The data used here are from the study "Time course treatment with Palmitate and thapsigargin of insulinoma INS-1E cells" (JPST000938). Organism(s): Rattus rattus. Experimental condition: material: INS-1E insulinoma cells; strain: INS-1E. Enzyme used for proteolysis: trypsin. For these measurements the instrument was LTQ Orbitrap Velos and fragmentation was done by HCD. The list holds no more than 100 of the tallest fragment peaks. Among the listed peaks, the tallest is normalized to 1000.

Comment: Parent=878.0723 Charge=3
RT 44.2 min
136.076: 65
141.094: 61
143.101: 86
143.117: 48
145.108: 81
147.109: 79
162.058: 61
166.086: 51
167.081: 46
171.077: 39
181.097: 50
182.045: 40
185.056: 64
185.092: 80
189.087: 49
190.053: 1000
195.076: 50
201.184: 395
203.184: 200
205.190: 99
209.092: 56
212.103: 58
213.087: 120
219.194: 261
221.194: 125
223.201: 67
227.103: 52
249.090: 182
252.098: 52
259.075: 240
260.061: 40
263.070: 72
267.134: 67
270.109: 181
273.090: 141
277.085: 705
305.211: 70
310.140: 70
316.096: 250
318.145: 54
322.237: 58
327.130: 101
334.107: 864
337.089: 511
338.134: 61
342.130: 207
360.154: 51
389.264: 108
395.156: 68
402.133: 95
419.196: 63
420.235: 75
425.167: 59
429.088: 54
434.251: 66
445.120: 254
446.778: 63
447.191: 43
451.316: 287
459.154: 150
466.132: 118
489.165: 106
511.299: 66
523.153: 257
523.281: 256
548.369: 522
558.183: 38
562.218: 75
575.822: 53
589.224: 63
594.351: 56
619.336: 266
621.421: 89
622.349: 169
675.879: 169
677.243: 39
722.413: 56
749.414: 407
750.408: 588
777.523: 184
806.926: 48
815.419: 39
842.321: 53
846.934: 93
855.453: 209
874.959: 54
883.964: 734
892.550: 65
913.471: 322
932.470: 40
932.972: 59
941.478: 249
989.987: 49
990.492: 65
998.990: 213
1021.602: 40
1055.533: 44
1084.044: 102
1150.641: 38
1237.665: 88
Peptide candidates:
1) [Acetyl]-M[Oxidation]M[Oxidation]EGLDDGPDFLSEEDRGLK[iTRAQ8plex] | 0.99
Molecular formula: C103[13C]7H174N27[15N]O42S2 | Precursor error: -1.4 ppm | Explained intensity: 51% | Measured neutral mass: 2631.195 Da
Labelled peaks:
162.06,a1
190.05,b1
270.11,DGP internal
273.09,b2-CH4SO
305.21,intact tag
316.10,M[Oxidation]EG-H2O internal
334.11,M[Oxidation]EG internal
337.09,b2
360.15,PDF internal
389.26,y4++
402.13,b3-CH4SO
446.78,y5++
447.19,M[Oxidation]EGL internal
451.32,y1
459.15,b4-CH4SO
466.13,b3
511.30,y6++
523.15,b4
575.82,y7++
619.34,y8++
621.42,y3
675.88,y9++
749.41,y10++
777.52,y4
806.93,y11++
846.93,y12-NH3++
855.45,y12++
874.96,y13-H2O++
883.96,y13++
892.55,y5
932.47,y14-H2O++
932.97,y14-NH3++
941.48,y14++
989.99,y15-H2O++
990.49,y15-H2O++ isotope
998.99,y15++
1021.60,y6
1055.53,y16++
1084.04,y17++
1150.64,y7
1237.67,y8